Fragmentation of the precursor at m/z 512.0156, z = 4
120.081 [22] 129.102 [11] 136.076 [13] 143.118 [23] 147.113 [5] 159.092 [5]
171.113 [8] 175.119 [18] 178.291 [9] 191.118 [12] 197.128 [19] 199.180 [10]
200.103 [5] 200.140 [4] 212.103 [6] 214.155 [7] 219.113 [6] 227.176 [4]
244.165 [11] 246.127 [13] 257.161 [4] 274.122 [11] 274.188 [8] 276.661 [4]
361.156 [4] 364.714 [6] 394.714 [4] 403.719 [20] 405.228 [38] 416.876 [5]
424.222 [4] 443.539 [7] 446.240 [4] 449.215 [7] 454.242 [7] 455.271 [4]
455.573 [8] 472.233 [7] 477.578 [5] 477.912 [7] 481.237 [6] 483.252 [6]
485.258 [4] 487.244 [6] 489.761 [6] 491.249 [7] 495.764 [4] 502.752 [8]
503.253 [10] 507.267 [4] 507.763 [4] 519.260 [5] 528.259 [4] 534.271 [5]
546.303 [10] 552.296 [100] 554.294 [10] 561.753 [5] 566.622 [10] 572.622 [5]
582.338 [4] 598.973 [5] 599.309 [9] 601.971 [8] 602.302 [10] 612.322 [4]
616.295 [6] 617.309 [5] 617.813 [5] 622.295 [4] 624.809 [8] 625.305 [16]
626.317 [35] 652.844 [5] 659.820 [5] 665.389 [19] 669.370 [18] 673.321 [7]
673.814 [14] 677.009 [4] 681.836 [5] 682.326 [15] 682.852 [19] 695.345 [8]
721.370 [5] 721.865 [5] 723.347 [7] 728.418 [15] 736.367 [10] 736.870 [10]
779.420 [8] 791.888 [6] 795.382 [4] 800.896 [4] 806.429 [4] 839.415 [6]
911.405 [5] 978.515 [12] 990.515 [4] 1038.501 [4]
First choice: QLAQYHAKDPNNLFMVR
Probability correct: 99%
Intensity explained: 34%; Backbone bonds with an ion: 9 of 16; Protein match: 26S proteasome non-ATPase regulatory subunit 2 (Psmd2, Q8VDM4); Position in protein: 747-763; Species: Mus musculus; Precursor neutral mass: 2044.033 Da; Residues the ladder does not order: Q1-L2, A3-Y5, A7-D9, P10-N11, N12-L13
Assigned peaks: 120.081 imm(F), 136.076 imm(Y), 175.119 y1, 214.155 a2, 257.161 y2-17, 274.188 y2, 405.228 y3, 424.222 b4-17, 495.764 y8^2+, 507.763 p-17^4+, 519.260 b9-18^2+, 552.296 y4, 601.971 y15^3+, 602.302 y15^3+ iso1, 624.809 b11-18^2+, 625.305 b11-17^2+, 652.844 y11^2+, 681.836 b12-18^2+, 682.326 b12-17^2+, 721.370 y12^2+, 779.420 y6, 795.382 b7-17, 990.515 y8, 1038.501 b9-17
Probably mixed in: LGMTDAFGGR, charge 2, m/z 512.75; its peaks: 171.113 b2, 507.267 y5, 622.295 y6, 723.347 y7, 911.405 y9

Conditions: The sample under study is from Mus musculus. Experimental condition: material: chromatoid body from testis; genotype: control (Smg6 floxed, Ngn3-Cre negative); extract: DDX4 immunoprecipitation (chromatoid body isolation). The sample was digested using trypsin. Note that the data were acquired on LTQ Orbitrap Elite with HCD fragmentation.